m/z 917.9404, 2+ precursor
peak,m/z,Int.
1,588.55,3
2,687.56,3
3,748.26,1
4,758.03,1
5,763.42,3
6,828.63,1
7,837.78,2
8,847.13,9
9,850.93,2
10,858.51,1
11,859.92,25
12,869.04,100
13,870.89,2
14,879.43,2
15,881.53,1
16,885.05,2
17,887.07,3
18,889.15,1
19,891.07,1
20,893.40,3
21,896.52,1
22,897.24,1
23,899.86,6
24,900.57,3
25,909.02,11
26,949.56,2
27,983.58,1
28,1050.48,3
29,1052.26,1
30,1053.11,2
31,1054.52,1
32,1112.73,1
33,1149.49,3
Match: [TMT6plex]-TSTS[Phospho]VTSVNQASTSR
Confidence in the match: outside chance, 35%
Alternative assignments: [TMT6plex]-TS[Phospho]TSVTSVNQASTSR [outside chance, 30%]; [TMT6plex]-TST[Phospho]SVTSVNQASTSR [outside chance, 15%]; [TMT6plex]-T[Phospho]STSVTSVNQASTSR [outside chance, 10%]
Protein: Gamma-aminobutyric acid type B receptor subunit 2 (Gabbr2, Q80T41); Protein positions: 772-786; Species: Mus musculus
Annotation for the first candidate: {"588.55": "b4-H3PO4", "687.56": "b5-H3PO4", "763.42": "y7", "869.04": "parent-H3PO4 2+", "909.02": "parent-H2O 2+", "949.56": "y9", "1050.48": "y10", "1149.49": "y11"}

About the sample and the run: Taxon: Mus musculus. Experimental condition: material: striatum; treatment: L-DOPA; extract: phosphopeptide enrichment (Fe-NTA). Proteolysis was carried out with trypsin. Instrument: Orbitrap Fusion, CID. Fragment tolerance: 0.5 m/z.